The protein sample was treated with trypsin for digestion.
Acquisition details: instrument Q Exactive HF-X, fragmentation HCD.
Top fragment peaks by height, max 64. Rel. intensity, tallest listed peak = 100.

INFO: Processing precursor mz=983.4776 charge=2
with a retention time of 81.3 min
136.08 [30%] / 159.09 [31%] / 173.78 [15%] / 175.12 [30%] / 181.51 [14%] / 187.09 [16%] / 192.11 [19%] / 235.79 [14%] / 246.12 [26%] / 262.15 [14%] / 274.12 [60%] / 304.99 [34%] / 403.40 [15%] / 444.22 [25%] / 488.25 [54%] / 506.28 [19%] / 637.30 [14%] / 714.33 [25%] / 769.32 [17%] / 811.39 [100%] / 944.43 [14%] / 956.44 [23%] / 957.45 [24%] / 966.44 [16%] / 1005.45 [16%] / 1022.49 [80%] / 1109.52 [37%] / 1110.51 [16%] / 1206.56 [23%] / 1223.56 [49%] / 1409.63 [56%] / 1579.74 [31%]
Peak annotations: y1+ = 175.12 | y2+ = 262.15 | y4+ = 488.25 | y6+ = 714.33 | y7+ = 811.39 | y9+ = 1022.49 | y10+ = 1109.52 | y11+ = 1223.56 | y12+ = 1409.63 | y14+ = 1579.74 | b2+ = 274.12 | b4+ = 444.22 | y9-NH3+ = 1005.45 | y11-NH3+ = 1206.56 | a2+ = 246.12 | immonium W = 159.09
Suggested sequence: SWLGLWNSPNPPEPESR
Match probability: 99%
PTMs: none; Molecular formula: C89H128N24O27; Monoisotopic mass: 1964.9381 Da; Intensity explained: 69%; Cleavages seen: 12 of 16